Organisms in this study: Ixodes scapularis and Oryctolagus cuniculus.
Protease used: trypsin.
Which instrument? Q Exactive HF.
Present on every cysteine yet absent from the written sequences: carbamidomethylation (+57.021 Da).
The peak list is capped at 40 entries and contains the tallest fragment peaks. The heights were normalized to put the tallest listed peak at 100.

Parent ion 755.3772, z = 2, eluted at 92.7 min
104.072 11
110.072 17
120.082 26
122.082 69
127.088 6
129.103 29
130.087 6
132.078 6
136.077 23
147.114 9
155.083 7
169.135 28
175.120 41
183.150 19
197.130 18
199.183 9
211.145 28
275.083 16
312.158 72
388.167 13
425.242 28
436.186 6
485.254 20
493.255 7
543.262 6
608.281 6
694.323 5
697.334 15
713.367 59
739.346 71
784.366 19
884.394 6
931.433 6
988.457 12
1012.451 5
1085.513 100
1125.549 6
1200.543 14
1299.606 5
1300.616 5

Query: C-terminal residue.
The residue is arginine (R).

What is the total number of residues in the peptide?
It has 13 residues.

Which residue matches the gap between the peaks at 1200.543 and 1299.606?
With a residue mass of 99.068, valine (V) matches the gap of 99.063.

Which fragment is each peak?
175.120 y1, 485.254 y3, 697.334 y5, 784.366 y6, 931.433 y7, 988.457 y8, 1085.513 y9, 543.262 y9^2+, 1200.543 y10, 1299.606 y11, 211.145 b2, 425.242 b4, 183.150 a2, 127.088 int(PG-CO), 155.083 int(PG), 169.135 int(PV-CO), 197.130 int(PV), 312.158 int(PVD), 120.082 immonium F, 136.077 immonium Y, 1300.616 y11 isotope

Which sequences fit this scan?
IPVDPGFSPDFYR
Match probability: 99%
Lower-ranked matches: n/a

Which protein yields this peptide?
Putative conserved secreted protein (A0A4D5RMJ3, Ixodes scapularis), residues 155 to 167; it is shared, with other genes numbering 3.

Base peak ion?
At m/z 1085.513: y9, corresponding to the last 9 residues (PGFSPDFYR), charge 1+.

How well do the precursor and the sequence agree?
+6.5 ppm, based on a calculated m/z of 755.3723.

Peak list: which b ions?
b2 and b4.